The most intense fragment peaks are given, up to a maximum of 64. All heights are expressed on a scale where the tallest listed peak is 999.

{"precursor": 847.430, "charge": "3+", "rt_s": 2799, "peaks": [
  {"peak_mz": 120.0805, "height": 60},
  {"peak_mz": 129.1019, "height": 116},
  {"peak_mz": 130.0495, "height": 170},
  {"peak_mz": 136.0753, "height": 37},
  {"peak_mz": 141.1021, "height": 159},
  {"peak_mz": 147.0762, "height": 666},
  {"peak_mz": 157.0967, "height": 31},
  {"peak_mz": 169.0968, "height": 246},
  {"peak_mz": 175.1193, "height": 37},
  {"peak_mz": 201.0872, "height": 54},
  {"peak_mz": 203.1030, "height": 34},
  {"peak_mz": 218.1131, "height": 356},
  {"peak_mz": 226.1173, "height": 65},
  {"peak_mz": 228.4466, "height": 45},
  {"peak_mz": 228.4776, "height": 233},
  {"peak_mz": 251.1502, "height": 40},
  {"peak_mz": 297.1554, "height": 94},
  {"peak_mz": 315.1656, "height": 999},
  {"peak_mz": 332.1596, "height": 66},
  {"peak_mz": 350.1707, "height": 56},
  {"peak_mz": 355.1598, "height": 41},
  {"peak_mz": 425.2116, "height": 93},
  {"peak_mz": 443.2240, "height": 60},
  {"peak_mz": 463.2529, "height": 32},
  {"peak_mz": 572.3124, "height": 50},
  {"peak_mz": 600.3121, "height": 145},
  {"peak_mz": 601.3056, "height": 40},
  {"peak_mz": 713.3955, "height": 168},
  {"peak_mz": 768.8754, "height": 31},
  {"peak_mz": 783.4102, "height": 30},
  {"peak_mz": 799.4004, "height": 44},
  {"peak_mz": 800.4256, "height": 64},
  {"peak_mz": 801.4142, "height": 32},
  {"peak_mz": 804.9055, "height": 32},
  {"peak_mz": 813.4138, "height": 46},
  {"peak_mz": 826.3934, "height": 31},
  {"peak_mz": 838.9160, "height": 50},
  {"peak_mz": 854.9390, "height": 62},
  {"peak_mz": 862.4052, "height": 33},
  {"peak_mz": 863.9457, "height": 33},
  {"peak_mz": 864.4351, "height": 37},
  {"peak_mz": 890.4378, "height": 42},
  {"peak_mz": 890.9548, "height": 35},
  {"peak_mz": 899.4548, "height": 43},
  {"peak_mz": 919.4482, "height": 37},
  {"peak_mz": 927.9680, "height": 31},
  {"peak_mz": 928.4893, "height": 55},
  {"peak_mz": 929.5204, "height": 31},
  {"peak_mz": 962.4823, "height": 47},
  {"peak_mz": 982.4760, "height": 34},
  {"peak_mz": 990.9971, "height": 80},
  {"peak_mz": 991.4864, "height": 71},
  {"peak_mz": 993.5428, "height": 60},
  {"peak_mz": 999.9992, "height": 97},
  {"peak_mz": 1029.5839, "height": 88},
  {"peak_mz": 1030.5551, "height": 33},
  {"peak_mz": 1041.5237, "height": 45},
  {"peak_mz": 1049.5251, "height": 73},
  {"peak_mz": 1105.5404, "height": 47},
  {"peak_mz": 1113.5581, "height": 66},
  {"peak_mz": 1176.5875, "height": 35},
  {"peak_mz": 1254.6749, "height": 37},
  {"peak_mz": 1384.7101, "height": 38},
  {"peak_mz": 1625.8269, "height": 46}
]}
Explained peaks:
y1: 147.0762
y2: 218.1131
y3: 315.1656
y4: 443.2240
b2: 203.1030
b3: 350.1707
b4: 463.2529
b5: 600.3121
b6: 713.3955
b7: 800.4256
b9: 1029.5839
b11: 1254.6749
b15: 1625.8269
b15(2+): 813.4138
b16(2+): 863.9457
b17(2+): 899.4548
b18(2+): 927.9680
b20(2+): 999.9992
b21(2+): 1049.5251
b22(2+): 1113.5581
y1-NH3: 130.0495
y2-NH3: 201.0872
y3-H2O: 297.1554
y4-H2O: 425.2116
y18-NH3(2+): 862.4052
b3-H2O: 332.1596
b15-NH3(2+): 804.9055
b16-H2O(2+): 854.9390
b17-NH3(2+): 890.9548
b18-NH3(2+): 919.4482
b19-H2O(2+): 962.4823
b20-H2O(2+): 990.9971
b20-NH3(2+): 991.4864
int. GV-CO: 129.1019
int. PA-CO: 141.1021
int. GV: 157.0967
int. PA: 169.0968
int. PQ: 226.1173
int. LH: 251.1502
int. PQE: 355.1598
imm F: 120.0805
ID: TTFLHISKTPQENGATAGSGVQPAQ (99%)
Chemical formula: C109H174N32O38
Intensity explained: 81%
Bonds covered: 17 of 24
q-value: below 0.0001
Protein: 1-acyl-sn-glycerol-3-phosphate acyltransferase beta (AGPAT2, O15120)
Residues: 254-278
Organism: Homo sapiens
Order not fixed by the main ion series: K8-T9, P10-Q11, E12-A15, S19-G20

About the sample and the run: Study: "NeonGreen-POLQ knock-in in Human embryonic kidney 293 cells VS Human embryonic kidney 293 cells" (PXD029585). Derived from Homo sapiens. Proteolysis was carried out with trypsin. Note that the data were acquired on Orbitrap Exploris 480 with HCD fragmentation.